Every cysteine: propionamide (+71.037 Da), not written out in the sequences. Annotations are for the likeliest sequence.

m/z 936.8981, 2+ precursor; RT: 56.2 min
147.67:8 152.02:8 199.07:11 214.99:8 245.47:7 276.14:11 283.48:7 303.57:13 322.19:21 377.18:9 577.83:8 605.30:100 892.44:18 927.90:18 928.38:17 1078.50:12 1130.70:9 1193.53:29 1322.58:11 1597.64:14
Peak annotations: 276.14 b2 | 322.19 y2 | 377.18 b3 | 605.30 y5 | 892.44 y7 | 927.90 parent-H2O++ | 928.38 parent-NH3++ | 1078.50 y9 | 1193.53 y10 | 1322.58 y11 | 1597.64 y13
Possible peptides:
1. QFTCEN(deam)GECIPGEFR	99%
Modified residues: deamidation on N6 | Molecular formula: C79H117N21O28S2 | Error: -0.1 ppm | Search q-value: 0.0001 | Protein: Low-density lipoprotein receptor-related protein 2 (LRP2, F1N6H1) | Protein positions: 112-126

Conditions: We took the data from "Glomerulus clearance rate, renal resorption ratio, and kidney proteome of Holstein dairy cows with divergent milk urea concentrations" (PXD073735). Organism: Bos taurus. The sample: strain: German Holstein; material: kidney cortex and medulla; medium: total mixed ration, 15% crude protein. The protease used was trypsin. Recorded on Q Exactive HF.